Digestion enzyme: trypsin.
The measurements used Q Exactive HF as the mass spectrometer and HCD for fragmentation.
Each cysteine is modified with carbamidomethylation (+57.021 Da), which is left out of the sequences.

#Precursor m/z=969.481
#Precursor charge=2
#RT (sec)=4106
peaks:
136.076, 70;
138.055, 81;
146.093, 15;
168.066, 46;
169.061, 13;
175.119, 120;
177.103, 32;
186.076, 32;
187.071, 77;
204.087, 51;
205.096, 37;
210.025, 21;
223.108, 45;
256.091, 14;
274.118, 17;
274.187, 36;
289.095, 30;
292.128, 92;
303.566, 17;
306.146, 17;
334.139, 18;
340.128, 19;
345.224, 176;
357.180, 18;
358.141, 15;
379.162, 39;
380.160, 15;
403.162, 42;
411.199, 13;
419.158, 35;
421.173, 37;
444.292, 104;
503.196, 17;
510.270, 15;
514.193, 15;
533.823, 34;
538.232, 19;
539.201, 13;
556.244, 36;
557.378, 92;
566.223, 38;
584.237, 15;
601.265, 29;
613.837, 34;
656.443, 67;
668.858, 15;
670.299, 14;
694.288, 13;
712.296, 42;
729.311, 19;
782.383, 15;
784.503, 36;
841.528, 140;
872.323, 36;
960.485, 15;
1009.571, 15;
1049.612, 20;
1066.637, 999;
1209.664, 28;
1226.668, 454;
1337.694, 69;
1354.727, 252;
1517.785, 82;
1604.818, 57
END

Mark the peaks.
imm. Y = 136.076; b2-H2O = 169.061; y1 = 175.119; internal-GF-CO = 177.103; b2 = 187.071; internal-GF = 205.096; y2 = 274.187; internal-QC = 289.095; internal-YQ = 292.128; a3 = 306.146; b3 = 334.139; y3 = 345.224; internal-SYQ = 379.162; b4-H2O = 403.162; internal-PQGQ = 411.199; b4 = 421.173; y4 = 444.292; internal-PQGQV = 510.270; y10++ = 533.823; a5 = 556.244; y5 = 557.378; b5-H2O = 566.223; b5 = 584.237; y11++ = 613.837; y6 = 656.443; b6-H2O = 694.288; b6 = 712.296; y7 = 784.503; y8 = 841.528; b7 = 872.323; parent-H2O++ = 960.485; y10-NH3 = 1049.612; y10 = 1066.637; y11 = 1226.668; y12-NH3 = 1337.694; y12 = 1354.727; y13 = 1517.785; y14 = 1604.818

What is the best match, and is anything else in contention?
Q[Deamidated]GFSYQCPQGQVIVAVR
Probability: 99%

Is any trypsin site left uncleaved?
There are none.

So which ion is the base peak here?
m/z 1066.637: y10, the last 10 residues (PQGQVIVAVR), charge 1+.